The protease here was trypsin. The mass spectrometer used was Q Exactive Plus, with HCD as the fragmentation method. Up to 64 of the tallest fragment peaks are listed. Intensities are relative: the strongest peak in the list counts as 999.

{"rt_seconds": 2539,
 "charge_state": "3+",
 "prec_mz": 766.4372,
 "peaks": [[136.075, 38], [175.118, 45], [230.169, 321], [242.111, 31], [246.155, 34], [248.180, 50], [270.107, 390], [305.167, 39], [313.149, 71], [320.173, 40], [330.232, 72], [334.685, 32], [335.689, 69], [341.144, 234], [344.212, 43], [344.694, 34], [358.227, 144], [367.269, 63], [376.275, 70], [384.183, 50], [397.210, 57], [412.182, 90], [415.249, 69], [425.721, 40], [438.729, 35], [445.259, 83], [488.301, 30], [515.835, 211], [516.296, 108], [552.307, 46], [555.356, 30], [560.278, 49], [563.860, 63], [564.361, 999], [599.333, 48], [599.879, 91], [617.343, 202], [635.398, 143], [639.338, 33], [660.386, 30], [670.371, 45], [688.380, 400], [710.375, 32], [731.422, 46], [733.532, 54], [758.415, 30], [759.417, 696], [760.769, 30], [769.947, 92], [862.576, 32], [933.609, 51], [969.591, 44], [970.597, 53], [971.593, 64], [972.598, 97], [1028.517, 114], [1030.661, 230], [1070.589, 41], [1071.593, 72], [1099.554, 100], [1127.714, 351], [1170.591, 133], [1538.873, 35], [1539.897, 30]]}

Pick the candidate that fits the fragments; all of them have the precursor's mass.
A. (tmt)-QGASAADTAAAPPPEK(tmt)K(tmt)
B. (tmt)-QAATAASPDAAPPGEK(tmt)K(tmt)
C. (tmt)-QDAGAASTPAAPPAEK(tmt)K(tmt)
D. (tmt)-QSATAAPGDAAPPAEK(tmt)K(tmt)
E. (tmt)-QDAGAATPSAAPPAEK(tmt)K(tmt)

Option D: (tmt)-QSATAAPGDAAPPAEK(tmt)K(tmt).

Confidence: 99%
Peak assignments:
  230.169 whole tag
  270.107 internal PGD
  330.232 a1
  341.144 internal APGD
  358.227 b1
  367.269 y2++
  376.275 y1
  412.182 internal PGDAA
  445.259 b2
  488.301 a3
  515.835 y5++
  516.296 b3
  555.356 y6-H2O++
  564.361 y6++
  599.333 b4-H2O
  599.879 y7++
  617.343 b4
  635.398 y8++
  660.386 a5
  670.371 b5-H2O
  688.380 b5
  731.422 a6
  733.532 y2
  759.417 b6
  760.769 precursor-NH3+++
  769.947 y11++
  862.576 y3
  933.609 y4
  1028.517 b9
  1030.661 y5
  1099.554 b10
  1127.714 y6
  1170.591 b11